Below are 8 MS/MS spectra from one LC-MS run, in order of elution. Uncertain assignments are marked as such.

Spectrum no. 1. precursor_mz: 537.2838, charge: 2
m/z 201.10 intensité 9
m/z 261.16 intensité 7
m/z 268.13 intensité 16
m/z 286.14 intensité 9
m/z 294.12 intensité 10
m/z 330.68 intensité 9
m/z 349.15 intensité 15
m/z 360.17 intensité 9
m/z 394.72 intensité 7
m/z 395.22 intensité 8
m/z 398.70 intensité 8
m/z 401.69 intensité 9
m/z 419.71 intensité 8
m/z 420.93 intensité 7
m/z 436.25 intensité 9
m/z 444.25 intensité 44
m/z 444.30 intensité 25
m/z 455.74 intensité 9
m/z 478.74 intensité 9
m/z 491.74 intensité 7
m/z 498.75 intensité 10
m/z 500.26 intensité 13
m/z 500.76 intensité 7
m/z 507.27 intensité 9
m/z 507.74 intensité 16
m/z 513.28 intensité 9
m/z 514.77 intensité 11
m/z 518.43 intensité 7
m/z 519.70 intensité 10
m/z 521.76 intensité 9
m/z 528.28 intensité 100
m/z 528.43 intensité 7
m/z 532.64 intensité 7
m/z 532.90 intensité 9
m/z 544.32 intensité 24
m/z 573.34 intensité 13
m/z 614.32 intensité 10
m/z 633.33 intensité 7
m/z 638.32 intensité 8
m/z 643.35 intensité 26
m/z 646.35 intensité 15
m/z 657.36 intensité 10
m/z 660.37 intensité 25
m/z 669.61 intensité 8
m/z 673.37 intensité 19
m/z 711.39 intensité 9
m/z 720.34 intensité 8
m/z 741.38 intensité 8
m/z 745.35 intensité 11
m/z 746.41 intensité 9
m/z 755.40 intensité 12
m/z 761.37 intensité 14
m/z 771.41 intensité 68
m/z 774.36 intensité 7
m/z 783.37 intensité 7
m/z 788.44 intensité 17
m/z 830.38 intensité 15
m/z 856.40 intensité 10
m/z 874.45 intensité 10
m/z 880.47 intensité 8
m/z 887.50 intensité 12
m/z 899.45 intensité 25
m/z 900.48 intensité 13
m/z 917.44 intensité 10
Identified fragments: 528.28 parent-H2O^2+; 771.41 y6-NH3; 444.25 y7^2+; 643.35 y5-NH3; 660.37 y5; 899.45 b7; 444.30 y3; 788.44 y6; 268.13 b2-H2O; 573.34 y4; 887.50 y7; 286.14 b2; 330.68 y5^2+; 394.72 y6^2+
Matches:
1. [+57.0215]-EVQSELRR - 90%
Mods: carbamidomethylation on the N-terminus | Precursor neutral mass: 1072.553 Da | Order taken from the database: L6-R7

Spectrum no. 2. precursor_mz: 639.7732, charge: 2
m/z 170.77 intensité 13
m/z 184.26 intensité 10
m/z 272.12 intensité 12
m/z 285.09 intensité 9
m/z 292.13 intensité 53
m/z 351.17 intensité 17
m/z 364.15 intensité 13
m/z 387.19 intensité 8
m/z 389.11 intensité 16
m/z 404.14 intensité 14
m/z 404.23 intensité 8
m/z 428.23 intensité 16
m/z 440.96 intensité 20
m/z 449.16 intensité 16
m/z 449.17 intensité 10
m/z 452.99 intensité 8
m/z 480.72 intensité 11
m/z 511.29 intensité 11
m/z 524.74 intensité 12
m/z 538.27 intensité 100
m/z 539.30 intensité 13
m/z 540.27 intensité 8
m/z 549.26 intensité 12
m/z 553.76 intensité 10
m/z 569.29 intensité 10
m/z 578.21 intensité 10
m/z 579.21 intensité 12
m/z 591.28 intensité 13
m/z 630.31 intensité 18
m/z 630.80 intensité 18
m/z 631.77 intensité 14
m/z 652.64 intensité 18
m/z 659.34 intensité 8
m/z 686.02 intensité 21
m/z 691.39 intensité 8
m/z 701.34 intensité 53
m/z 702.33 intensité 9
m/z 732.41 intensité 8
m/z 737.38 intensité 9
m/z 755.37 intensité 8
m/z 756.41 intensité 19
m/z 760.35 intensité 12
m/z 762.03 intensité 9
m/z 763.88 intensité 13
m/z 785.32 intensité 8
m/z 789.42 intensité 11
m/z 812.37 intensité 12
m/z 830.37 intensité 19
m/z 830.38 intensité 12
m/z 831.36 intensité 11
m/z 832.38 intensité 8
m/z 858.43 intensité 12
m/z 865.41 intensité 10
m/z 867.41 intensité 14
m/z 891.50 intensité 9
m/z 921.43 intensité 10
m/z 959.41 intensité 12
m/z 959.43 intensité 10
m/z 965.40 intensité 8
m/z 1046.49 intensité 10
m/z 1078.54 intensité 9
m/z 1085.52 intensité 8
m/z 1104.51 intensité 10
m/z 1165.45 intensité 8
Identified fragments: 538.27 y4; 292.13 a2; 701.34 y5; 351.17 y5^2+; 830.38 y6; 812.37 y6-H2O; 959.43 y7; 449.17 b3; 553.76 y8^2+; 578.21 b4
Matches:
1. [+57.0215]-DFEEYPEHR - 85%
Mods: carbamidomethylation on the N-terminus | From protein: Exportin-1 (XPO1, O14980) | Precursor neutral mass: 1277.532 Da | Order taken from the database: P6-R9

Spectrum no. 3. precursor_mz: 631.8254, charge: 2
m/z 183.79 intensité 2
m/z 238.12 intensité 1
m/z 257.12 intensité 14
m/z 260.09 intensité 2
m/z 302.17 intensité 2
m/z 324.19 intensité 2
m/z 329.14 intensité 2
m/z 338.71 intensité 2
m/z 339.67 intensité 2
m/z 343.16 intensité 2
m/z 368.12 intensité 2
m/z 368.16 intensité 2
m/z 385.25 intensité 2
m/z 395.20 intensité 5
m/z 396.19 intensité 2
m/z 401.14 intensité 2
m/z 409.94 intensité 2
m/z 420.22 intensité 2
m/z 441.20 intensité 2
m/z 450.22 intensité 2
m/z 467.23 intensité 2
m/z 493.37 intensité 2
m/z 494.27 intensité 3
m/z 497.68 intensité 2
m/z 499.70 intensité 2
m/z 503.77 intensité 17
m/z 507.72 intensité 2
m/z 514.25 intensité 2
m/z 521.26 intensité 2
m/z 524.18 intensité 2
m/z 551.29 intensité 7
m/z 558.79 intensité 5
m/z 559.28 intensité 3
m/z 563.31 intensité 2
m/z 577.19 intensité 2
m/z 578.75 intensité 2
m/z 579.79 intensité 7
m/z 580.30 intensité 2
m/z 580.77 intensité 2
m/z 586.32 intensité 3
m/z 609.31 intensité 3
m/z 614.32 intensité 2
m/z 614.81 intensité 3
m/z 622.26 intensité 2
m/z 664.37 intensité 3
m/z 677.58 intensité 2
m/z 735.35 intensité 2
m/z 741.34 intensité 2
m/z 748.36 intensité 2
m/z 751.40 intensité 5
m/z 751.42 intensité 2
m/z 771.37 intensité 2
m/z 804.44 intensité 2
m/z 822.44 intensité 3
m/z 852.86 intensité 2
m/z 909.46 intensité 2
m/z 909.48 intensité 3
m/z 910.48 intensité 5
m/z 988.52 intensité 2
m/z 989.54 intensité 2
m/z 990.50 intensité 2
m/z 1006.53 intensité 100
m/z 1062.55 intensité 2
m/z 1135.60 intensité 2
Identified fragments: 1006.53 y10; 503.77 y10^2+; 257.12 b2; 551.29 y5; 395.20 y3; 558.79 y11-H2O^2+; 494.27 y4; 909.48 y9; 559.28 y11-NH3^2+; 822.44 y8; 664.37 y6; 343.16 internal PSAS; 988.52 y10-H2O; 751.42 y7; 804.44 y8-H2O; 441.20 b4
Matches:
1. [+57.0215]-AQPSASLGVGYR - 70%
Precursor neutral mass: 1261.636 Da

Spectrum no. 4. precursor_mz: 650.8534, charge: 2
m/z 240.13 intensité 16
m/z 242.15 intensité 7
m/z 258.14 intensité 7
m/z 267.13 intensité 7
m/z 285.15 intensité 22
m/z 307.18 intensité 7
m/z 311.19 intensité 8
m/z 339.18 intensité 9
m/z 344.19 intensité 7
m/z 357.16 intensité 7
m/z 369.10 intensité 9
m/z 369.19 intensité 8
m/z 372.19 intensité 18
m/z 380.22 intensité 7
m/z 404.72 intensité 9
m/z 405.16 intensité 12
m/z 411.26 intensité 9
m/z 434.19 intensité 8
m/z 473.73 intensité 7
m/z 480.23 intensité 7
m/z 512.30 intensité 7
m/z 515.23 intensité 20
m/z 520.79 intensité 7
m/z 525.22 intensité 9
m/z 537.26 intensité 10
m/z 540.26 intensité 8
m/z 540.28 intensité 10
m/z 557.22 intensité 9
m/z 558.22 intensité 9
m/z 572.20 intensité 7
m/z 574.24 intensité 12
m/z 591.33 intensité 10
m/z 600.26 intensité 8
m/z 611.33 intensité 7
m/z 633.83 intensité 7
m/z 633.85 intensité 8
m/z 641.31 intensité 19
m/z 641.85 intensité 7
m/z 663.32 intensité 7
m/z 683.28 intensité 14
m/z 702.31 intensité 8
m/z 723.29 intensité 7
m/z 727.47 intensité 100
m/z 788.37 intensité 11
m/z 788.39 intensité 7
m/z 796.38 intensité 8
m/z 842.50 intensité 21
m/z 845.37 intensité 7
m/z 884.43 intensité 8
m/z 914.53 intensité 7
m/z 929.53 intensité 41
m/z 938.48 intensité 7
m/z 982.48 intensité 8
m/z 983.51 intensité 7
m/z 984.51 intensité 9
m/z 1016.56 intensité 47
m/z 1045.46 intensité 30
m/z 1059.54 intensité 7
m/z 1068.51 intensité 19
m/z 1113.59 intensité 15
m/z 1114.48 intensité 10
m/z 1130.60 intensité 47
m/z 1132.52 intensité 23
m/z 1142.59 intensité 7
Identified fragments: 727.47 y7; 1130.60 y11; 1016.56 y10; 929.53 y9; 285.15 b2; 842.50 y8; 372.19 b3; 574.24 b5; 411.26 internal PSLI; 984.51 b9; 557.22 b5-NH3; 641.85 parent-H2O^2+; 344.19 a3
Matches:
1. [+57.0215]-LNSSDPSLIGLK - 85%
Mods: carbamidomethylation on the N-terminus | From protein: Probable ATP-dependent RNA helicase DDX20 (DDX20, Q9UHI6) | Precursor neutral mass: 1299.692 Da | Order taken from the database: P6-I9, G10-K12

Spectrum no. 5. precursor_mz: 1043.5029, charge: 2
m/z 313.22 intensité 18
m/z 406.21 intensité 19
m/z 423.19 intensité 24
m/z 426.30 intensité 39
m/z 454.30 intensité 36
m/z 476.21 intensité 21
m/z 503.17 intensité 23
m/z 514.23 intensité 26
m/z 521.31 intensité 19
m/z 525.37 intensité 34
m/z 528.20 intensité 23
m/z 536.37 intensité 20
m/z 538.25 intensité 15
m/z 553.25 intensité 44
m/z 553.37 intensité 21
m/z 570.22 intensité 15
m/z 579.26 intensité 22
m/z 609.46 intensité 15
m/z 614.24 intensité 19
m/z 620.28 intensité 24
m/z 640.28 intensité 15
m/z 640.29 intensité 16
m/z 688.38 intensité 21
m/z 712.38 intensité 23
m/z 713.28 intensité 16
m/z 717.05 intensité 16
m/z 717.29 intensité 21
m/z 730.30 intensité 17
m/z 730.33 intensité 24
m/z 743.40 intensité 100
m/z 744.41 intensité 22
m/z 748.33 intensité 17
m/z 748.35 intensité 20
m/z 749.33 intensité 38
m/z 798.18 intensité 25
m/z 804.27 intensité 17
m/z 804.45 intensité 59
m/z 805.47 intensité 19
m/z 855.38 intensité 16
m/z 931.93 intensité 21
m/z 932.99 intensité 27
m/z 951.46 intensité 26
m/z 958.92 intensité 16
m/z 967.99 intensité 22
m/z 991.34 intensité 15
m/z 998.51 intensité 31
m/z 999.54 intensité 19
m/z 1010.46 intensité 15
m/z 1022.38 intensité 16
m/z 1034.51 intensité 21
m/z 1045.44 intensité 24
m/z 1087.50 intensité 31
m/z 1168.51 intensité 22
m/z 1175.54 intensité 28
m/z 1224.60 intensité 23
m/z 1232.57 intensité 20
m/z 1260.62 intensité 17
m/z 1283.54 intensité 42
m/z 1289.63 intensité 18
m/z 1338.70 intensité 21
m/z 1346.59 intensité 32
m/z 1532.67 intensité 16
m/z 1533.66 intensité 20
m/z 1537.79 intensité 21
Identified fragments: 749.33 y6; 454.30 b5; 998.51 b10; 1175.54 y10; 951.46 y17^2+; 620.28 y5; 1224.60 b12; 579.26 y10-H2O^2+; 1537.79 b15; 1034.51 parent-H2O^2+; 553.37 b6; 1533.66 y13
Matches:
1. ALVGLVNDESPEIQ[+0.9840]AQC[+57.0215]NK - 60%
2. ALVGLVNDESPEIQAQC[+57.0215]N[+0.9840]K - 15%
Same sequence; the site is what is uncertain.
Precursor neutral mass: 2084.991 Da

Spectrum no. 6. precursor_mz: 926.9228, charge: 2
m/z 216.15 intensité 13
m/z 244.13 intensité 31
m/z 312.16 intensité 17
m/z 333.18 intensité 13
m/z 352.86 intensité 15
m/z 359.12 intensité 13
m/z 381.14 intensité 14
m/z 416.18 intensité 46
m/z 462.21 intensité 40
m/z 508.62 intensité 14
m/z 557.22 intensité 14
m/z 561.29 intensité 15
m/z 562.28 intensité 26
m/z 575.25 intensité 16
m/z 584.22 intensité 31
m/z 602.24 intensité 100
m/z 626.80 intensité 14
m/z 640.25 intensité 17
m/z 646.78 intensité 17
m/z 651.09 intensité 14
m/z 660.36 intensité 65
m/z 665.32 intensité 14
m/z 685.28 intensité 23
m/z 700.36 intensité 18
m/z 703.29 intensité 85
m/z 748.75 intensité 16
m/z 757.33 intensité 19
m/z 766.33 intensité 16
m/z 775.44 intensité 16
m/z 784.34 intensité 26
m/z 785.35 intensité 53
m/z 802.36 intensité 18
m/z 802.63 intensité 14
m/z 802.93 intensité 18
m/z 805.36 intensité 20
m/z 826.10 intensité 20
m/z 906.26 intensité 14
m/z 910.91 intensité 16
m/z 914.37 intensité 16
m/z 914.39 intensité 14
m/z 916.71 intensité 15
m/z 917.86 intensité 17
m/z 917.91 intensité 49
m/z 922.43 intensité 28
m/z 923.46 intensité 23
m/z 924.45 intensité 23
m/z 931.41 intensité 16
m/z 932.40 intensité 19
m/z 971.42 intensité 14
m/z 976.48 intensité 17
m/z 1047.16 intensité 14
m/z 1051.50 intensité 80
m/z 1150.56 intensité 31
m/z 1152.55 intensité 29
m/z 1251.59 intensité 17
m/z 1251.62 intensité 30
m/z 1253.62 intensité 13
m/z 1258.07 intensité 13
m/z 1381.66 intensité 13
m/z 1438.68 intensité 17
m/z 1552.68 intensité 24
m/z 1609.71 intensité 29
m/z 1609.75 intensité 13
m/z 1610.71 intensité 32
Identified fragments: 602.24 b6; 703.29 b7; 1051.50 y9; 660.36 y6; 917.91 parent-H2O^2+; 416.18 b4; 462.21 y4; 1610.71 y15 M+1; 244.13 b2; 1150.56 y10; 584.22 b6-H2O; 1251.62 y11; 1609.71 y15; 922.43 y8; 784.34 b8-H2O; 1552.68 y14; 685.28 b7-H2O; 805.36 y15^2+; 802.36 b8; 931.41 b9; 561.29 y5; 333.18 y3; 359.12 internal GDGE
Matches:
1. [+57.0215]-SVGDGETVEFDVVEGEK - 70%
Precursor neutral mass: 1851.831 Da

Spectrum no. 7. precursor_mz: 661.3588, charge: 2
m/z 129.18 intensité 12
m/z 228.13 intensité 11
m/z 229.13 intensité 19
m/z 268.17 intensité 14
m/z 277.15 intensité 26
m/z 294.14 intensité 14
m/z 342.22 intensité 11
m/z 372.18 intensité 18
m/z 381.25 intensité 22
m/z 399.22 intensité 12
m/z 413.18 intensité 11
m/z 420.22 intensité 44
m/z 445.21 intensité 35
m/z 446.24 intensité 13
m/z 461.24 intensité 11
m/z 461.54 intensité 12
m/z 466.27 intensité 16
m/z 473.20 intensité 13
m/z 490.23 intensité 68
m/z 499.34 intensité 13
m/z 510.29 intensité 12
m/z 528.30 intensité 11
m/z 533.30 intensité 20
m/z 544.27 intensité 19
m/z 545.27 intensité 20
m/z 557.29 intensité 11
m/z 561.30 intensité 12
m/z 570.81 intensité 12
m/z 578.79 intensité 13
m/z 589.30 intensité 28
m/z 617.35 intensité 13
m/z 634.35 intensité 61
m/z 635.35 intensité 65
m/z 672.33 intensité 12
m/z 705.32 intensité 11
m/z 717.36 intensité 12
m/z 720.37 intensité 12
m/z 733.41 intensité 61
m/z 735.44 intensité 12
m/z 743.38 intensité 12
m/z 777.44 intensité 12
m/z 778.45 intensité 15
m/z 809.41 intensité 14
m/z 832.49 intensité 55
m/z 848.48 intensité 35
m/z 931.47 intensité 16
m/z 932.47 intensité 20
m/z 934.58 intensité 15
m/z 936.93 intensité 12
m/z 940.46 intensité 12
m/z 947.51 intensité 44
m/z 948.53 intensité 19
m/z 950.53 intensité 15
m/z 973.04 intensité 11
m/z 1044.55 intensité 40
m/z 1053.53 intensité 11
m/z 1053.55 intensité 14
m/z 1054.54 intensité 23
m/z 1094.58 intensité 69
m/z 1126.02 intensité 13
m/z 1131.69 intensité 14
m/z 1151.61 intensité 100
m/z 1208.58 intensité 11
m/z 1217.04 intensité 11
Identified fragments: 1151.61 y11; 1094.58 y10; 490.23 b4; 733.41 y7; 634.35 y6; 832.49 y8; 947.51 y9; 420.22 y4; 589.30 b5; 533.30 y5; 561.30 a5; 461.24 internal FDVV
Matches:
1. [+57.0215]-IGFDVVTLSGTR - 85%
Mods: carbamidomethylation on the N-terminus | From protein: Cancer-related nucleoside-triphosphatase (NTPCR, Q9BSD7) | Precursor neutral mass: 1320.703 Da | Order taken from the database: S9-R12

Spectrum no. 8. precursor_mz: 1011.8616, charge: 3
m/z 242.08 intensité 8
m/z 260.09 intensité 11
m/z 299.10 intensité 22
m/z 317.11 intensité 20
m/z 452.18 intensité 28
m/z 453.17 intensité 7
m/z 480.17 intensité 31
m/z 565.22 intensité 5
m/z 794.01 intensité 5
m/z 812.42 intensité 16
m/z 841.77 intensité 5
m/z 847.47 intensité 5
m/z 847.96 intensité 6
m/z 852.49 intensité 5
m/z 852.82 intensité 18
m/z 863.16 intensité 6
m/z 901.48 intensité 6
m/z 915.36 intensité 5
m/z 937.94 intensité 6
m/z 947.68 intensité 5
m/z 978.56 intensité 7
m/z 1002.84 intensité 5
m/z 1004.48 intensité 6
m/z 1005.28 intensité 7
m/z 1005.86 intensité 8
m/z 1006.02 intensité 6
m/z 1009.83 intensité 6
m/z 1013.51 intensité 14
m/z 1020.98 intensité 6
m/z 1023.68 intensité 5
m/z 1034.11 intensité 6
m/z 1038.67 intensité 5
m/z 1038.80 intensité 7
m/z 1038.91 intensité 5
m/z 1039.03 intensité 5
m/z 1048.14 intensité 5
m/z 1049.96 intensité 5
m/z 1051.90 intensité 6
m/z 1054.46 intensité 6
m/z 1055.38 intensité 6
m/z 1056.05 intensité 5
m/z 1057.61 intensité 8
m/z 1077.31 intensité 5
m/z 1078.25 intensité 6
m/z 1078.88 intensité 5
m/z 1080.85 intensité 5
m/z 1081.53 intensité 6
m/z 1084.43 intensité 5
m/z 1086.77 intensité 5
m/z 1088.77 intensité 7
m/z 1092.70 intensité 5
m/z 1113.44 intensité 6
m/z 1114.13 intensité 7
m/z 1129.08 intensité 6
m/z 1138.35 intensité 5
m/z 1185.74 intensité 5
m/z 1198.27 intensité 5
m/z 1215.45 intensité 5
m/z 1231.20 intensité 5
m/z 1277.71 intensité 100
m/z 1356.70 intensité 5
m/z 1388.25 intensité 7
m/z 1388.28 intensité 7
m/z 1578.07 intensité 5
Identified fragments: 1277.71 y23^2+; 480.17 b4; 452.18 a4; 299.10 b3-H2O; 317.11 b3; 812.42 y7; 260.09 b2; 242.08 b2-H2O; 1005.86 parent-H2O^3+; 1057.61 y19^2+; 1039.03 b19-NH3^2+
Matches:
1. [+57.0215]-DSGYPETLVNLIVLSQHLGKPPEVTNR - 40%
Precursor neutral mass: 3032.563 Da

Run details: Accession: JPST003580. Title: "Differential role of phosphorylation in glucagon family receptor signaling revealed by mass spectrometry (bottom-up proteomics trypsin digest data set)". The sample was obtained from Homo sapiens. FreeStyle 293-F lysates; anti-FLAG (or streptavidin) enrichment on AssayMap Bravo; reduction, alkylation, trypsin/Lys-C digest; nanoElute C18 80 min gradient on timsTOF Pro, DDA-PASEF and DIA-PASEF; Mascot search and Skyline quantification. Sample details: strain: FreeStyle 293-F; material: cells; treatment: vehicle (DMSO); time: 10 min. Proteolytic enzyme: trypsin.